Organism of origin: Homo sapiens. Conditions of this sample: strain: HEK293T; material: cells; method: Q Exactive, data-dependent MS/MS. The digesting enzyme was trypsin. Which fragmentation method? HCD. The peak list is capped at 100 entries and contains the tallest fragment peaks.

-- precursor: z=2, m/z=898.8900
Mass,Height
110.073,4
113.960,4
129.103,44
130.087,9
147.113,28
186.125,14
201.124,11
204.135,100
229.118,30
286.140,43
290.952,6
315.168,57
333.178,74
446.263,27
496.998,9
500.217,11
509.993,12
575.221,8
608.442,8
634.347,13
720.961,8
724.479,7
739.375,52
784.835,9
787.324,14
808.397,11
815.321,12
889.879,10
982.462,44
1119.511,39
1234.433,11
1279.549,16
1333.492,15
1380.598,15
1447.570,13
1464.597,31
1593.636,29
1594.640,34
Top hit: VEGMTC[+57.0215]HSC[+57.0215]TSTIEGK
P(correct): 0.99
Molecular formula: C70H117N21O28S3
Monoisotopic mass: 1795.7539 Da
Share of listed intensity explained: 83%
Bonds covered: 11 of 15
Protein: Copper-transporting ATPase 1 (ATP7A, Q04656)
Position in protein: 177-192
Taxon: Homo sapiens
Annotated peaks: 147.113 y1 +K | 204.135 y2 +G | 333.178 y3 +E | 446.263 y4 +I | 634.347 y6 +ST | 982.462 y9 +SC[+57.0215]T | 1119.511 y10 +H | 1279.549 y11 +C[+57.0215] | 1380.598 y12 +T | 784.835 y14^2+ +GM | 229.118 b2 +VE | 286.140 b3 +G | 815.321 b7 | 1464.597 b13 | 1593.636 b14 +E | 129.103 y1-18 | 130.087 y1-17 | 186.125 y2-18 | 315.168 y3-18 | 500.217 b5-18 | 1333.492 b12-18 | 201.124 a2 | 787.324 a7 | 889.879 precursor-18^2+ | 110.073 immonium H | 1594.640 b14 iso1